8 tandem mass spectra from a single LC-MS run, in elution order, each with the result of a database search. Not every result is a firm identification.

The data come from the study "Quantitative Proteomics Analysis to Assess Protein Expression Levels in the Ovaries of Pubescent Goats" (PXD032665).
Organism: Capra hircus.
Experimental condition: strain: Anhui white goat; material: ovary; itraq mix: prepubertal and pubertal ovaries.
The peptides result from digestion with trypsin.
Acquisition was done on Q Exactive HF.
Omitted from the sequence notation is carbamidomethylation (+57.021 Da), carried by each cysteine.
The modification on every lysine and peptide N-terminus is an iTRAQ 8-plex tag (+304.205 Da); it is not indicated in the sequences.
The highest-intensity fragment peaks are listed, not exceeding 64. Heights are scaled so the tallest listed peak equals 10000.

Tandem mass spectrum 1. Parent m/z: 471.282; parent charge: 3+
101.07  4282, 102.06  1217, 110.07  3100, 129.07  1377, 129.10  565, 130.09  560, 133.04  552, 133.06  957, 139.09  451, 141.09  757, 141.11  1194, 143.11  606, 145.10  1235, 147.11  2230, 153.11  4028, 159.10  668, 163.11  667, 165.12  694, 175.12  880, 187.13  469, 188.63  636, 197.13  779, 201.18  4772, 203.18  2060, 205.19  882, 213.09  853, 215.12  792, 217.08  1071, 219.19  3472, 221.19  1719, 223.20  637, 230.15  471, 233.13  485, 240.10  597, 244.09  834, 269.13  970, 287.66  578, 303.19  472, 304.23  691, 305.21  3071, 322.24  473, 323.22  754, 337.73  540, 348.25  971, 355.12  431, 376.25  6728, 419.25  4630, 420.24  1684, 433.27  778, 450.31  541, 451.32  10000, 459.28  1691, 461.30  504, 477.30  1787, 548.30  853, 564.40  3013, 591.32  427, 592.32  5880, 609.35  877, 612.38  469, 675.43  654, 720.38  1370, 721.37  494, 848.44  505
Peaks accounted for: y_1 +K (451.32), y_2 +L (564.40), b_1 +A (376.25), b_2 +G (433.27), b_5 +EGT (720.38), b_6 +Q (848.44), y_3-17 (675.43), a_1 (348.25), immonium Q (101.07), immonium E (102.06), cleaved tag (305.21)
Best match: AGEGTQLK
Conf.: 75%
Lower-ranked matches: other, probability 25%
Observed mass: 1410.824 Da

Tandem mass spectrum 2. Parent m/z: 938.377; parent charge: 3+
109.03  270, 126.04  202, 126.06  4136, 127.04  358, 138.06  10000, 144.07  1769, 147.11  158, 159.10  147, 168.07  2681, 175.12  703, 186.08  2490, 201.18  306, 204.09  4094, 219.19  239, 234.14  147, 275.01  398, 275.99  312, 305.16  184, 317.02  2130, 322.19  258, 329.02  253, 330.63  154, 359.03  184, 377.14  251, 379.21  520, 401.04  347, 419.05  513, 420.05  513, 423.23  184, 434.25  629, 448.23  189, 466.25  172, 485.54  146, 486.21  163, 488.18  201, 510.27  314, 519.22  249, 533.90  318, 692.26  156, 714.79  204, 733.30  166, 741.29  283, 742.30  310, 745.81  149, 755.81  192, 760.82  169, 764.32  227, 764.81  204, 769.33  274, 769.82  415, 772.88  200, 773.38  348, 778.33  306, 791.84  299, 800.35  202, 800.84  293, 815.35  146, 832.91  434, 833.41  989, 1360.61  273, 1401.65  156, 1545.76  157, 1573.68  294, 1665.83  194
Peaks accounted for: -
Best match: no reliable match
Observed mass: 2812.109 Da

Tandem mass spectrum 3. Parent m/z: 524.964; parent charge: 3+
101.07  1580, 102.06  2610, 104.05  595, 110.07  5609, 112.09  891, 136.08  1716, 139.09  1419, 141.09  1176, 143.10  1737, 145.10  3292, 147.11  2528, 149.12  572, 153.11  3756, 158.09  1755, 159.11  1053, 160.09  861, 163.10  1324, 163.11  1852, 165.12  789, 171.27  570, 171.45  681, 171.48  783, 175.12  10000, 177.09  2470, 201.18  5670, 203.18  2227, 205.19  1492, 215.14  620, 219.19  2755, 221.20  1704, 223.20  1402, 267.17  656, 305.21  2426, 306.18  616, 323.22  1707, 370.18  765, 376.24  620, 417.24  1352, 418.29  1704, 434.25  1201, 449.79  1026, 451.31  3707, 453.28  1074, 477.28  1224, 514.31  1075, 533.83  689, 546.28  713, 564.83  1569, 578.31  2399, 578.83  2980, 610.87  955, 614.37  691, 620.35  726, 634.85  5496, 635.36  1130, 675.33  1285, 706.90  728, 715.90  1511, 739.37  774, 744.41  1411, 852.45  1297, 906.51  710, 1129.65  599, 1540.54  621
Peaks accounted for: y_1 +R (175.12), y_3 +IE (417.24), y_4 +E (546.28), y_5 +E (675.33), y_10^2 (578.31), b_1 +L (418.29), b_6^2 (449.79), b_7^2 +E (514.31), b_8^2 +E (578.83), b_9^2 +I (635.36), y_1-17 (158.09), immonium E (102.06), immonium R-17 (112.09), cleaved tag (305.21)
Best match: LRGVPAEEIER
Conf.: 25%
Lower-ranked matches: other, probability 75%
Observed mass: 1571.870 Da

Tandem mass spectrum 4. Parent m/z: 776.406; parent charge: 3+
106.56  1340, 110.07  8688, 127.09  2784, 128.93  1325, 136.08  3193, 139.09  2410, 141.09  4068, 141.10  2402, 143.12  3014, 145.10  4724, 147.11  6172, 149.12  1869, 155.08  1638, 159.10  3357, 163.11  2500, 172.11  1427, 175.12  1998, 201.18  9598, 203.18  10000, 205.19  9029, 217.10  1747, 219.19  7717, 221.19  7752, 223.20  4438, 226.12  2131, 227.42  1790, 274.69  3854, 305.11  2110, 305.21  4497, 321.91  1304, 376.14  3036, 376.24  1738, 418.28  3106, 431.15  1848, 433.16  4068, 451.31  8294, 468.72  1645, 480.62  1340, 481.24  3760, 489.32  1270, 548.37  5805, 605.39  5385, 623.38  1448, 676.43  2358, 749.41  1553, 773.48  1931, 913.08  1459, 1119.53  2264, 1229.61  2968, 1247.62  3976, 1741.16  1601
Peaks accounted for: -
Best match: unidentified
Observed mass: 2326.196 Da

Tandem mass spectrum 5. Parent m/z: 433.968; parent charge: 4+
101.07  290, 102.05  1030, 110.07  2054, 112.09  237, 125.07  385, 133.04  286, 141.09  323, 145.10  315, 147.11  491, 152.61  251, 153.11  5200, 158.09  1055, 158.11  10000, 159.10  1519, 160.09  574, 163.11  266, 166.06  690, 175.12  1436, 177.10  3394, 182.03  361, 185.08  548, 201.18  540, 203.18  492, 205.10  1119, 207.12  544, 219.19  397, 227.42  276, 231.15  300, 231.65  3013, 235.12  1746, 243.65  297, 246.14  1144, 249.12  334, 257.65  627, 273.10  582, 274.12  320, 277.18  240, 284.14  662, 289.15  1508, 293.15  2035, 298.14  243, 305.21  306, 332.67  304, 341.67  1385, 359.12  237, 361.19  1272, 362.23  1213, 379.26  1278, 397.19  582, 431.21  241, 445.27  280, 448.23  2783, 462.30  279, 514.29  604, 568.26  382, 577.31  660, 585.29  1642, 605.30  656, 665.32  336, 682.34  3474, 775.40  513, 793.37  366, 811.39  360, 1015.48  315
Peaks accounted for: -
Best match: no reliable match
Observed mass: 1731.843 Da

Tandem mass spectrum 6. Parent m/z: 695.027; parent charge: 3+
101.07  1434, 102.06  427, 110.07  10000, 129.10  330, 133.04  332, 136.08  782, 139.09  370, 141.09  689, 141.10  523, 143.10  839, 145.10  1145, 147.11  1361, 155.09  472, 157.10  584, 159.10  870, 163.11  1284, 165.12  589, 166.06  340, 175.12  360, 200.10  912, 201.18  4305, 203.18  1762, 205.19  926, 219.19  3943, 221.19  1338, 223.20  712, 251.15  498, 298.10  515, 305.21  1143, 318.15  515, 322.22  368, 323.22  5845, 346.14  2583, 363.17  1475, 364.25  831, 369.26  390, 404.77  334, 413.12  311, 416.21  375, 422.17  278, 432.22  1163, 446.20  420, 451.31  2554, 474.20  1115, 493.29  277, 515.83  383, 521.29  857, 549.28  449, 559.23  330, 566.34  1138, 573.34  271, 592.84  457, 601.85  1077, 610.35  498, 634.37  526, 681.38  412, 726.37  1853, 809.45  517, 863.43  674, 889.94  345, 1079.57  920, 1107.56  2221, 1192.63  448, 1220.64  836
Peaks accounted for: -
Best match: no peptide assigned
Observed mass: 2082.059 Da

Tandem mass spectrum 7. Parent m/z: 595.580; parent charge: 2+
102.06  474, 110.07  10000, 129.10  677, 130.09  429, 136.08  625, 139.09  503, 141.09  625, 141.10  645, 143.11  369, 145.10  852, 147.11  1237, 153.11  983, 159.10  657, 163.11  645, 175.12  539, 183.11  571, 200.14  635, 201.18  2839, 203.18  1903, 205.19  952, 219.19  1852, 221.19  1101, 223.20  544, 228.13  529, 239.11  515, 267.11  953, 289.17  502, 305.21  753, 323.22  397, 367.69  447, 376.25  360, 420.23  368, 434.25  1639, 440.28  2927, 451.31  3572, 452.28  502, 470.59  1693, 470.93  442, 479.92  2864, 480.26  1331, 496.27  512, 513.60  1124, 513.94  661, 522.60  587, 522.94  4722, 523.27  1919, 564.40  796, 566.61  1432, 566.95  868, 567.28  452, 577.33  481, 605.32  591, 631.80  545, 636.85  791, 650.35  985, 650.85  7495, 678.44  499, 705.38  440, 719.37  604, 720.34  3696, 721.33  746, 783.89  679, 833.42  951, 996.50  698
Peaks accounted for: -
Best match: no reliable match
Observed mass: 1189.145 Da

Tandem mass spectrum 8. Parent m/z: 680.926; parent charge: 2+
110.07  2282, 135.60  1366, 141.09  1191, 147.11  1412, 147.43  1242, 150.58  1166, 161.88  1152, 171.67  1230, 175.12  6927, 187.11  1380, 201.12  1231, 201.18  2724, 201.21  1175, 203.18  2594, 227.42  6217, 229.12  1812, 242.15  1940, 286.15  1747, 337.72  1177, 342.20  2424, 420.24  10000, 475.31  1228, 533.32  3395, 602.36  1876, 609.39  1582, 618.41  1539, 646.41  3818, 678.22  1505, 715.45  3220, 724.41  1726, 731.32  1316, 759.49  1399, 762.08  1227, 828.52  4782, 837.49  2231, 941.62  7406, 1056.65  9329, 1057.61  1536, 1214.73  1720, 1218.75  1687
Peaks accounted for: y_1 +R (175.12), y_5 (602.36), y_6 +L (715.45), y_7 +I (828.52), y_8 +L (941.62), b_1 +D (420.24), b_2 +L (533.32), b_3 +I (646.41), b_4 +L (759.49), y_2-17 (286.15), a_3 (618.41), internal-SV (187.11), internal-LS (201.12), internal-LQ (242.15)
Best match: DLILSVLQR
Conf.: 75%
Lower-ranked matches: other, probability 25%
Observed mass: 1359.837 Da